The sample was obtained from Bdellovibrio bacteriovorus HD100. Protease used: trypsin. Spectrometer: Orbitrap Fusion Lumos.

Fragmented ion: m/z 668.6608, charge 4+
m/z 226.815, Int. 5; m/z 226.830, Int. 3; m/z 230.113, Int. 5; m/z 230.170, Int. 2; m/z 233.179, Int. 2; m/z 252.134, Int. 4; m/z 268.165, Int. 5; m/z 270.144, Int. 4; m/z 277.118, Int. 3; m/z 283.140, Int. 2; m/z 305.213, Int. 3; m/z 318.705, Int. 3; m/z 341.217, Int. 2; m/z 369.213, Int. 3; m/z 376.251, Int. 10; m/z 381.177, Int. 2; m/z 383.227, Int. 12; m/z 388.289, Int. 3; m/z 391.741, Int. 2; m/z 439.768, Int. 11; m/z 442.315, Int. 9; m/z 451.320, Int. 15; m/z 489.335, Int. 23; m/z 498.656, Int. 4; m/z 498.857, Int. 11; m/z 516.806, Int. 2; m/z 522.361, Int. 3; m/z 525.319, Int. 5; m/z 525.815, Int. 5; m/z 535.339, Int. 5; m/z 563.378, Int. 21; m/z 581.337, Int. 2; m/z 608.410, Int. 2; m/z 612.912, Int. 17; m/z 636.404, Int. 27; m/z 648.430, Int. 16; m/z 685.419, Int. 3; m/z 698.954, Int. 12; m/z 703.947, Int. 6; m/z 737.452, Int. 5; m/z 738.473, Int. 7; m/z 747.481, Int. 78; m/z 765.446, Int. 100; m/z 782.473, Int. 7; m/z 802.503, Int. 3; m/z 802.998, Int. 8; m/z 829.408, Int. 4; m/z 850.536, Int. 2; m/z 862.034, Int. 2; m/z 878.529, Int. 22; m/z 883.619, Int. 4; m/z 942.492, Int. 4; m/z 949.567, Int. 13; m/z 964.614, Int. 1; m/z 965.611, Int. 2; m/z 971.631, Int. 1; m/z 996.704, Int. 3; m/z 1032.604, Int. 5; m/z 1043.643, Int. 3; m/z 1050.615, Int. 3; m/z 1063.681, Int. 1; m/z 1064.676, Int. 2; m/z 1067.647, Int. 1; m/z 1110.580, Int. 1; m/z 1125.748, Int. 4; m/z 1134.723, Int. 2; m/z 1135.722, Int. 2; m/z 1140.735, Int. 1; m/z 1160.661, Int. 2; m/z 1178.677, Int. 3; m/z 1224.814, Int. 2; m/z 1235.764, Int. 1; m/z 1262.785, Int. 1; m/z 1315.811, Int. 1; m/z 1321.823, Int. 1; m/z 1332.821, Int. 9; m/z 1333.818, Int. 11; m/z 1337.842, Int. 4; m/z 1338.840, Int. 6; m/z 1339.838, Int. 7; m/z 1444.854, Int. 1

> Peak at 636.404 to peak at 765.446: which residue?
They sit 129.042 apart, and that matches glutamate (E) (residue mass 129.043).

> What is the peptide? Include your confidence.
{"[+304.2071]-ALFELATQPTAVELK[+304.2071]K[+304.2071]": "very high"}

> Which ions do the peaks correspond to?
b4: 765.446
y8^2: 747.481
b3: 636.404
b2: 489.335
b5: 878.529
y4^2: 563.378
y5^2: 612.912
y6^2: 648.430
y1: 451.320
b6: 949.567
y7^2: 698.954
y3^2: 498.857
b1: 376.251
y2^2: 442.315
y9-NH3^2: 802.998
y8-H2O^2: 738.473
b7-H2O: 1032.604
a4: 737.452
TQ internal: 230.113
PTA internal: 270.144
PTA-H2O internal: 252.134
y8^3: 498.656
y2: 883.619
y4: 1125.748
b7: 1050.615
y9-H2O^2: 802.503
FE internal: 277.118
cleaved tag: 305.213
PTAV internal: 369.213
y3: 996.704
b8: 1178.677
y10^2: 862.034
a3: 608.410
y5: 1224.814
a5: 850.536
b8-H2O: 1160.661

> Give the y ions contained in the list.
y1, y2, y3, y4, y5, y6, y7, y8 and y10.